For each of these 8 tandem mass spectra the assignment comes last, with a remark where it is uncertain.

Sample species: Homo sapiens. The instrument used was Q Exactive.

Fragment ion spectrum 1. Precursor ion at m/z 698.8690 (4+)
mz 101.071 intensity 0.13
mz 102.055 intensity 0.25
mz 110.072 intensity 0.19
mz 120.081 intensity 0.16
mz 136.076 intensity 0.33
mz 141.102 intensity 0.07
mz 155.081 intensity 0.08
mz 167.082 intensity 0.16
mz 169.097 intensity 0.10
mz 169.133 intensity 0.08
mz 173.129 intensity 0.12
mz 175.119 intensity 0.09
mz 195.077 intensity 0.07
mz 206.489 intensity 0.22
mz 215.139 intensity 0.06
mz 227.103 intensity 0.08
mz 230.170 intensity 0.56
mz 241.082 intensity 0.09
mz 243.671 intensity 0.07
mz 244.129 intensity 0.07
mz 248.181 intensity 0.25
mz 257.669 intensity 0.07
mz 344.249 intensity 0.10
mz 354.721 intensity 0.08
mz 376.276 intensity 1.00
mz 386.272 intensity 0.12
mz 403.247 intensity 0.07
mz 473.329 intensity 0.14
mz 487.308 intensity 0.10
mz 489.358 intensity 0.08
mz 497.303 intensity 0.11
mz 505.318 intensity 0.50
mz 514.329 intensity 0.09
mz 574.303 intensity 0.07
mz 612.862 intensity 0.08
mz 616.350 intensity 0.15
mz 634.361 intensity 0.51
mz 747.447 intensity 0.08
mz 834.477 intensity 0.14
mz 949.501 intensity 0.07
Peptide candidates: none found

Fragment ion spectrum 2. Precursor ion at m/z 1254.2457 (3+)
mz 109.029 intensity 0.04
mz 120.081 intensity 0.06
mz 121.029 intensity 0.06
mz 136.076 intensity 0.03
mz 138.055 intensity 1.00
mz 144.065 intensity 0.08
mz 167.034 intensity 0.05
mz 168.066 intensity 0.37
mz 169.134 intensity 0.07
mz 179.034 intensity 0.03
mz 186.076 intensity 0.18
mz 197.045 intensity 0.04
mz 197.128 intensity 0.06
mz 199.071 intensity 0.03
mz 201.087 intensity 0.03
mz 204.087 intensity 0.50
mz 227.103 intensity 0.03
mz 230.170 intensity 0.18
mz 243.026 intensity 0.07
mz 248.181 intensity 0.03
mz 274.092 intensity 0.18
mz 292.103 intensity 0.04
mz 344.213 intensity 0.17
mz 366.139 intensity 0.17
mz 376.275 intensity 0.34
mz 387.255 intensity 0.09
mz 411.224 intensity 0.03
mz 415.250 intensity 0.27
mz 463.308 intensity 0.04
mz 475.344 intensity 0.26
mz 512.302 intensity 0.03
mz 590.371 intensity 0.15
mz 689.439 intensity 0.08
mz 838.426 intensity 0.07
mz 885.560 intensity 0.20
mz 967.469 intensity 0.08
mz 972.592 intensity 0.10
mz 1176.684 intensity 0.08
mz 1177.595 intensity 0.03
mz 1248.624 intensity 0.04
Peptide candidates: no peptide assigned

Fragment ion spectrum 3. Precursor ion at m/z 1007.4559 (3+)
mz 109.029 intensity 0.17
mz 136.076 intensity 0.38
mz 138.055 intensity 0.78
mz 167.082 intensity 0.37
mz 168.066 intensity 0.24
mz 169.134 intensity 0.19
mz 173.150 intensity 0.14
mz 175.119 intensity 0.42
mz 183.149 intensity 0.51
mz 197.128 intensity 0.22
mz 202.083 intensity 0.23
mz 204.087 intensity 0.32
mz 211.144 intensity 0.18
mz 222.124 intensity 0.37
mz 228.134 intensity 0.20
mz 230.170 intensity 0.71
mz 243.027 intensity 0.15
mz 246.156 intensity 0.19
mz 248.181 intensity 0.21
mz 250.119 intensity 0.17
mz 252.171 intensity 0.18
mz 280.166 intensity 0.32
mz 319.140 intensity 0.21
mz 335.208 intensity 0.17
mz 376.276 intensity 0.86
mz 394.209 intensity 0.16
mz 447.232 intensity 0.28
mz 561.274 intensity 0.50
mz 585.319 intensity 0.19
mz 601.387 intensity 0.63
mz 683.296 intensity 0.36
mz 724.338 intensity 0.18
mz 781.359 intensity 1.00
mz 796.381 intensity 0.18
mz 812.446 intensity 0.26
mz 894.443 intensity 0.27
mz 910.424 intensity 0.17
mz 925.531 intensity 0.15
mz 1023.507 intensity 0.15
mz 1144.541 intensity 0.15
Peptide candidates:
1) [+229.1629]-S[+79.9663]TGQLNLSTS[+79.9663]PINSSSYLGYNSNAR [0.30]
2) [+229.1629]-ST[+79.9663]GQLNLSTS[+79.9663]PINSSSYLGYNSNAR [0.25]
3) [+229.1629]-ST[+79.9663]GQLNLSTSPINSS[+79.9663]SYLGYNSNAR [0.05]
4) [+229.1629]-S[+79.9663]TGQLNLS[+79.9663]TSPINSSSYLGYNSNAR [0.05]
5) other [0.35]
The peaks do not settle the modification site.
Annotated peaks (top candidate): 136.076: immonium Y; 175.119: y1; 230.170: cleaved tag; 246.156: y2; 447.232: y4; 561.274: y5; 585.319: b4-H3PO4; 683.296: b4; 724.338: y6; 781.359: y7; 796.381: b5; 812.446: b6-H3PO4; 894.443: y8; 910.424: b6; 925.531: b7-H3PO4; 1023.507: b7; 1144.541: y10

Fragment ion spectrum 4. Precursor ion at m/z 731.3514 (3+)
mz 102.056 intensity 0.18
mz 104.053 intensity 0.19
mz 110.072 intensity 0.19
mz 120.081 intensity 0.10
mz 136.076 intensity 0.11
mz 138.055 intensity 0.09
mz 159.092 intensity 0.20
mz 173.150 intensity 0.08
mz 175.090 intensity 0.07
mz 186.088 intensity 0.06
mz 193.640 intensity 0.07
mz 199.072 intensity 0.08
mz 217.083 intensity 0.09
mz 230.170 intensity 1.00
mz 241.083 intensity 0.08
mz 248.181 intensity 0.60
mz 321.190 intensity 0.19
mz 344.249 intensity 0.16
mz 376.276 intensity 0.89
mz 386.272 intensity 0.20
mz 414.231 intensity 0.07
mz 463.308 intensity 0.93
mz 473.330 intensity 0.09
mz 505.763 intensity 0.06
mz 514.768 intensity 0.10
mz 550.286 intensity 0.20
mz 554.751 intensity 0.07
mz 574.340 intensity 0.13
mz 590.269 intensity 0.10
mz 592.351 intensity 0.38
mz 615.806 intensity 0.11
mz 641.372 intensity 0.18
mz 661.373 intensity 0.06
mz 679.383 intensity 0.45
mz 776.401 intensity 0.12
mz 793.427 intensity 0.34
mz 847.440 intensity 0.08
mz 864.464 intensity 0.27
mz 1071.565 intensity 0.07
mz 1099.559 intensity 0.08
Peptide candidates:
1) [+229.1629]-RWS[+79.9663]WGGSAMANSESK[+229.1629] [0.98]
Monoisotopic mass: 2191.0287 Da | Cleavages seen: 7 of 14
Annotated peaks: 102.056: immonium E; 104.053: immonium M; 159.092: immonium W; 186.088: int. AN; 193.640: b1 2+; 199.072: int. SE-H2O; 217.083: int. SE; 230.170: cleaved tag; 321.190: b3-H3PO4 2+; 376.276: y1; 386.272: b1; 414.231: b4-H3PO4 2+; 463.308: y2; 514.768: b7-H3PO4 2+; 550.286: b8-H3PO4 2+; 554.751: b7-H2O 2+; 574.340: y3-H2O; 590.269: b8-H2O 2+; 592.351: y3; 615.806: b9-H3PO4 2+; 641.372: b3-H3PO4; 661.373: y4-H2O; 679.383: y4; 776.401: y5-NH3; 793.427: y5; 847.440: y6-NH3; 864.464: y6; 1099.559: b8-H3PO4

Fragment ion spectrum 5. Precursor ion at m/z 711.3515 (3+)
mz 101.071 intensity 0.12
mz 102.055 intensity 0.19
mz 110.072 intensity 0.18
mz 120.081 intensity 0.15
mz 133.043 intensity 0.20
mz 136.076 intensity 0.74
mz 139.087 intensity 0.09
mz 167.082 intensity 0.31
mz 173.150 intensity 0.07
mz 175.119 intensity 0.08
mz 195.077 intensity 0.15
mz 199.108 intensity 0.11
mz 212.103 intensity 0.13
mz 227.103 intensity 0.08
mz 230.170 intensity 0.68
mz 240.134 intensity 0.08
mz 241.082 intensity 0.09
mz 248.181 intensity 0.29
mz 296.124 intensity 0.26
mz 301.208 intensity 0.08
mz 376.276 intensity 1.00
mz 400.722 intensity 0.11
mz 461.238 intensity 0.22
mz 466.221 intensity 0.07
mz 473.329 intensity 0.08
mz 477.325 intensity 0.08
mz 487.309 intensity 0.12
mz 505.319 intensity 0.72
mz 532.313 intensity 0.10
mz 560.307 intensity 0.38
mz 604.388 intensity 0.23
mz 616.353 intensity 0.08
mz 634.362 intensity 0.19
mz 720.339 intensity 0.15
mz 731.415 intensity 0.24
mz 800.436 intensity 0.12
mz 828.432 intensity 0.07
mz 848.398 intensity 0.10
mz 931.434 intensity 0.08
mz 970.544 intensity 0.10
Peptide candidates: no peptide assigned

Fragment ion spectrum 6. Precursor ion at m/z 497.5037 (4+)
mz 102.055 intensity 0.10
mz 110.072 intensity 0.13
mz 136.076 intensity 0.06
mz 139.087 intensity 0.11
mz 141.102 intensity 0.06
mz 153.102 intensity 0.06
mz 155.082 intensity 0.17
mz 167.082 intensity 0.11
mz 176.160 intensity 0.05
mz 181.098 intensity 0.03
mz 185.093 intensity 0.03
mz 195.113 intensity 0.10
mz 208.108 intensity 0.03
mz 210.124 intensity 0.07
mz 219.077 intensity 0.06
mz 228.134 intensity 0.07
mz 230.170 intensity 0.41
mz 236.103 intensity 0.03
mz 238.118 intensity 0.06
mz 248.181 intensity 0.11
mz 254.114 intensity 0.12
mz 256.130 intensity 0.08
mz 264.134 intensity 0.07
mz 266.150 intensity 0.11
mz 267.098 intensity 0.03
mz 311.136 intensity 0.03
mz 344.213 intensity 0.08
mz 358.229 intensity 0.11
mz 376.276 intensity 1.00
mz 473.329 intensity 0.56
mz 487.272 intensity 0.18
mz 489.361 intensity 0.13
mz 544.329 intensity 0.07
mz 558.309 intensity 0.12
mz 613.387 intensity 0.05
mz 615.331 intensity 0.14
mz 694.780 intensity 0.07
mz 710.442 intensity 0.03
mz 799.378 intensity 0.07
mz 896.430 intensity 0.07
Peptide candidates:
1) [+229.1629]-QEAGDS[+79.9663]PPPAPGTPK[+229.1629] [0.60]
2) [+229.1629]-QEAGDSPPPAPGT[+79.9663]PK[+229.1629] [0.40]
The peaks do not settle the modification site.
Annotated peaks (top candidate): 102.055: immonium E; 155.082: int. PG; 195.113: int. PP; 230.170: cleaved tag; 238.118: int. PGT-H2O; 256.130: int. PGT; 266.150: int. PPA; 358.229: b1; 376.276: y1; 473.329: y2; 487.272: b2; 558.309: b3; 613.387: y4-H2O; 615.331: b4; 710.442: y5-H2O; 799.378: b6-H3PO4; 896.430: b7-H3PO4

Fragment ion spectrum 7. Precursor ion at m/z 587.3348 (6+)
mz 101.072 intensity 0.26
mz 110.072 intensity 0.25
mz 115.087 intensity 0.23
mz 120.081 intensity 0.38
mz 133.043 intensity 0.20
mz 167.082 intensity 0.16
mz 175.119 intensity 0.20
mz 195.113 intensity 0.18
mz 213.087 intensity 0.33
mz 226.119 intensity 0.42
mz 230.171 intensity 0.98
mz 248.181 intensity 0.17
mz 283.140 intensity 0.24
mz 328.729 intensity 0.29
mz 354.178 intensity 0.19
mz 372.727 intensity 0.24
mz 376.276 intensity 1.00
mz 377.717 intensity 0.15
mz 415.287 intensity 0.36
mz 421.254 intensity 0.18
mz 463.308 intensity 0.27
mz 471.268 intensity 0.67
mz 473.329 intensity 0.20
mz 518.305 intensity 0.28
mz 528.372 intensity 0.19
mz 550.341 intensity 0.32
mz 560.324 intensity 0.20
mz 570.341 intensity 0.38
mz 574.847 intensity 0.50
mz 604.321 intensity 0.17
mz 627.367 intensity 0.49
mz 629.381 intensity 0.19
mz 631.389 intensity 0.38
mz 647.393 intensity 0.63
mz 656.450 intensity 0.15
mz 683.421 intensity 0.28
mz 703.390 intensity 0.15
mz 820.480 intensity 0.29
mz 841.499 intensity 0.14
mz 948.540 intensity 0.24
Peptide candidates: no reliable match

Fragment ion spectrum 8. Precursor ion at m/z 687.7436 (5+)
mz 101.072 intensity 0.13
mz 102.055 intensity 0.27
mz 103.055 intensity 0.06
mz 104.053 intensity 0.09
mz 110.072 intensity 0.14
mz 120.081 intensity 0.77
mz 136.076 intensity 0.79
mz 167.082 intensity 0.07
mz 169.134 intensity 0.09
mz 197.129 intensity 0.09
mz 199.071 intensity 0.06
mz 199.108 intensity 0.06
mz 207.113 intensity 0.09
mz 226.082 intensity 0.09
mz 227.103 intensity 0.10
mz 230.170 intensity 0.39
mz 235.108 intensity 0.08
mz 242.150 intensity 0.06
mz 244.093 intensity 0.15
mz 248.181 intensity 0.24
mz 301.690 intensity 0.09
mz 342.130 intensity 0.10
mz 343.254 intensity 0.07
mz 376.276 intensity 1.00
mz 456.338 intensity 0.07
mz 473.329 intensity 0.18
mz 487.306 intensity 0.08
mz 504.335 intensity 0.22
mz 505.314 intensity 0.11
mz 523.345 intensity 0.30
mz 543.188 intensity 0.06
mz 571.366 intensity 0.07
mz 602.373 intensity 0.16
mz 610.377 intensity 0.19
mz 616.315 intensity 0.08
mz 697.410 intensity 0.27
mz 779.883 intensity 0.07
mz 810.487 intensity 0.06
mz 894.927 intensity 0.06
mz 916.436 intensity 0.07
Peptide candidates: no peptide assigned